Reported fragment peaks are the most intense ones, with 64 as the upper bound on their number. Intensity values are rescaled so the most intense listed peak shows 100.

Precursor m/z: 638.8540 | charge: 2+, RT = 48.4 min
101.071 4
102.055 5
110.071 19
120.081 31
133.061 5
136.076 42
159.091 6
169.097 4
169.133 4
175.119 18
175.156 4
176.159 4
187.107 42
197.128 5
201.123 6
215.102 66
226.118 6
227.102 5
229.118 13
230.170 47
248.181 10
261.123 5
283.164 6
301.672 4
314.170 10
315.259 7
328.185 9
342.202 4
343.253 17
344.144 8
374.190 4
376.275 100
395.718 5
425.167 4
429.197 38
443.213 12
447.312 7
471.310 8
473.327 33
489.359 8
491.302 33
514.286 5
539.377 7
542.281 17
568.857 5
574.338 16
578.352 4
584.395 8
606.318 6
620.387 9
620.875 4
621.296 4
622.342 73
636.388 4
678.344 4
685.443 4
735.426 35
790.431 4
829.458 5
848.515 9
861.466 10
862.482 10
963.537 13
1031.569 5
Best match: DVVDLIMDK[+229.1629] [very high, 99%]
Modified residues: a TMT 6/10/11-plex tag on K9 | Elemental formula: C53[13C]4H98N11[15N]O18S | Calculated monoisotopic mass: 1275.6947 Da | Share of listed intensity explained: 56% | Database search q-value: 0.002 | Observed mass: 1275.693 Da | Residues the ladder does not order: D1-V2
Peak identities: 187.11 -> a2, 201.12 -> int DL-CO, 215.10 -> b2, 229.12 -> int DL, 230.17 -> cleaved tag, 314.17 -> b3, 328.19 -> int VDL, 342.20 -> int DLI, 376.28 -> y1, 429.20 -> b4, 491.30 -> y2, 514.29 -> a5, 542.28 -> b5, 622.34 -> y3, 735.43 -> y4, 848.52 -> y5, 963.54 -> y6

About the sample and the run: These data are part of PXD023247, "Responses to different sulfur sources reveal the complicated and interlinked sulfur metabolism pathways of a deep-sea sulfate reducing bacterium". The specimen is from Oceanidesulfovibrio marinus. The sample: run type: fraction series; strain: CS1; material: cells. Protein digestion was performed with trypsin. Peptides were fragmented with HCD and the spectra were recorded on Q Exactive Plus.